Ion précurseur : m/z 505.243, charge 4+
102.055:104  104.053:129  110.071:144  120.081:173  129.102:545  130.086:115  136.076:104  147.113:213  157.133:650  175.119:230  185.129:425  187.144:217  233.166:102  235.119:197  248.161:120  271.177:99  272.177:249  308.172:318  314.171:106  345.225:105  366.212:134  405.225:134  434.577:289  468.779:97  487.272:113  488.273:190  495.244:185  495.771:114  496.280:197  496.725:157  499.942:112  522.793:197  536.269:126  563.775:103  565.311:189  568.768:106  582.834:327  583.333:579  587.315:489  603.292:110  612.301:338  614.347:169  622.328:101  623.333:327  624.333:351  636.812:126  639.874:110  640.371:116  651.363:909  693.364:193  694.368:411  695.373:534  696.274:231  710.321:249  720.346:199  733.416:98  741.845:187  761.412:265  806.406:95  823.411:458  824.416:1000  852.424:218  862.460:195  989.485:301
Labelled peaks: 102.055 -> imm(E), 104.053 -> imm(M), 110.071 -> imm(H), 136.076 -> imm(Y), 175.119 -> y1, 308.172 -> b3, 345.225 -> y3, 405.225 -> b4, 495.244 -> y9++, 536.269 -> b5, 563.775 -> y10++, 565.311 -> y5, 603.292 -> y11-H2O++, 612.301 -> y11++, 741.845 -> y14++, 852.424 -> y8, 989.485 -> y9
Candidate sequences: {"HGIPMCGVPHHSAEGYIGR": "very strong"}
Formula: C87H132N28O24S2
Calculated monoisotopic mass: 2016.9411 Da
Share of listed intensity explained: 20%
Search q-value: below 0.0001
Protein: DNA mismatch repair protein MutS (mutS, B2UMX9)
Residues: 48-66
Species: Akkermansia muciniphila
Neutral mass: 2016.943 Da
Residues the ladder does not order: H1-I3, C6-V8, S12-E14, G15-Y16, I17-G18

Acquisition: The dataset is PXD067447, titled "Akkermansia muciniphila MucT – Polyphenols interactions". Sample organism: Akkermansia muciniphila ATCC BAA-835. Experimental condition: strain: MucT (ATCC BAA-835); material: cells; medium: basal medium; treatment: vehicle control; time: 12 h. Cleavage enzyme: trypsin. Instrument and fragmentation method: Orbitrap Exploris 480, HCD.